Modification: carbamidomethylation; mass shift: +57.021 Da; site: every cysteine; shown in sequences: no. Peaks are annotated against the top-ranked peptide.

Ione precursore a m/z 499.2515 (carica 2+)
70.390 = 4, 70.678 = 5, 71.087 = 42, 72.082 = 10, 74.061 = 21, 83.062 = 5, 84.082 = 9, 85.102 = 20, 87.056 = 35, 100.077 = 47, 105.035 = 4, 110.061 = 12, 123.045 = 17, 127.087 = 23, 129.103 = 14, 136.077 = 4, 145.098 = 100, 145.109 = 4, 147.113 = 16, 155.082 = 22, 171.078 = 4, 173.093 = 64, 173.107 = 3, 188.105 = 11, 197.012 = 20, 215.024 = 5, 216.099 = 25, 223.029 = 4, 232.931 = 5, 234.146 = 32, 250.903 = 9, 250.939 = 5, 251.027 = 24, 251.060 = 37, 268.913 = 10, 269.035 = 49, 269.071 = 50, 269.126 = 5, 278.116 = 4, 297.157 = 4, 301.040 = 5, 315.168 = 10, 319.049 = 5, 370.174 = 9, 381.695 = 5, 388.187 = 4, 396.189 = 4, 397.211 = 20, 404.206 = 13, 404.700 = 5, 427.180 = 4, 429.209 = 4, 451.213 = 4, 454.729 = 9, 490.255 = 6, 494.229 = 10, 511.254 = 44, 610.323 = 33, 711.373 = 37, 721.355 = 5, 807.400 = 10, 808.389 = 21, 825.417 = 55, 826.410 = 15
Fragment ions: 147.113 -> y1 | 234.146 -> y2 | 397.211 -> y3 | 511.254 -> y4 | 610.323 -> y5 | 711.373 -> y6 | 825.417 -> y7 | 173.093 -> b2 | 388.187 -> b4 | 129.103 -> y1-H2O | 494.229 -> y4-NH3 | 807.400 -> y7-H2O | 808.389 -> y7-NH3 | 404.206 -> y7-H2O++ | 404.700 -> y7-NH3++ | 454.729 -> y8-H2O++ | 155.082 -> b2-H2O | 269.126 -> b3-H2O | 370.174 -> b4-H2O | 145.098 -> a2 | 188.105 -> TN-CO internal | 216.099 -> TN internal | 278.116 -> NY internal | 297.157 -> NTV-H2O internal | 315.168 -> NTV internal | 429.209 -> NTVN internal | 72.082 -> immonium V | 74.061 -> immonium T | 84.082 -> immonium K-NH3 | 87.056 -> immonium N | 136.077 -> immonium Y
Putative peptide: ATNTVNYSK, high
Calculated mass: 996.4876 Da; Precursor mass error: +0.8 ppm; Bond coverage: 7 of 8; Precursor neutral mass: 996.488 Da; Stretches of unproven order: A1-T2

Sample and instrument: The peptides come from proteins digested with trypsin. Data were collected on Q Exactive.